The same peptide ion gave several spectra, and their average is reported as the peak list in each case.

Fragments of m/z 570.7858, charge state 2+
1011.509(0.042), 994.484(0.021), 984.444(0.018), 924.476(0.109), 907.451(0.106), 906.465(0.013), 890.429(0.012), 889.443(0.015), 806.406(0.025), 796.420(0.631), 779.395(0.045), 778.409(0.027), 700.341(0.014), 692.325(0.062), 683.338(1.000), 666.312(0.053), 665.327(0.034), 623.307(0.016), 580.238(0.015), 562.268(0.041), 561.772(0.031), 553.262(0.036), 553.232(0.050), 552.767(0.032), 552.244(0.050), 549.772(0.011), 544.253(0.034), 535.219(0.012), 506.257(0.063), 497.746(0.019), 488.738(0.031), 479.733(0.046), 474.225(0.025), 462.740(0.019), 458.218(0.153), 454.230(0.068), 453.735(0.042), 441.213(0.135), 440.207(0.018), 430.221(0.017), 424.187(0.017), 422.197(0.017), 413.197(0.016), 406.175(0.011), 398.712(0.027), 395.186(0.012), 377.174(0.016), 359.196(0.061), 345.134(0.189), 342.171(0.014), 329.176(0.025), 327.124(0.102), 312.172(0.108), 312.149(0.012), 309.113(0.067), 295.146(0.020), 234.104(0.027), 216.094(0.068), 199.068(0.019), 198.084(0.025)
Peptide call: [Acetyl]-SSQLIEEHR
P(correct): 0.99
Close rivals: none in contention
Formula: C47H77N15O18; Bond coverage: 6 of 8; Stretches of unproven order: I5-E6, H8-R9
Peak labels: {"internal SQ-H2O": 198.084, "b2-H2O+": 199.068, "internal SQ": 216.094, "y2-NH3+": 295.146, "y2+": 312.172, "b3-H2O+": 327.124, "internal SQL": 329.176, "y5++": 342.171, "b3+": 345.134, "y6++": 398.712, "y3-NH3+": 424.187, "a4+": 430.221, "b4-H2O+": 440.207, "y3+": 441.213, "y7-H2O++": 453.735, "y7-NH3++": 454.230, "b4+": 458.218, "y7++": 462.740, "y8-NH3++": 497.746, "y8++": 506.257, "y4-H2O+": 552.244, "y4-NH3+": 553.232, "precursor-H2O++": 561.772, "precursor-NH3++": 562.268, "y5-H2O+": 665.327, "y5-NH3+": 666.312, "y5+": 683.338, "b6+": 700.341, "y6-H2O+": 778.409, "y6-NH3+": 779.395, "y6+": 796.420, "y7-H2O+": 906.465, "y7-NH3+": 907.451, "y7+": 924.476, "y8-NH3+": 994.484, "y8+": 1011.509}

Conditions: Source species: Zea mays. The spectra were recorded with CID fragmentation.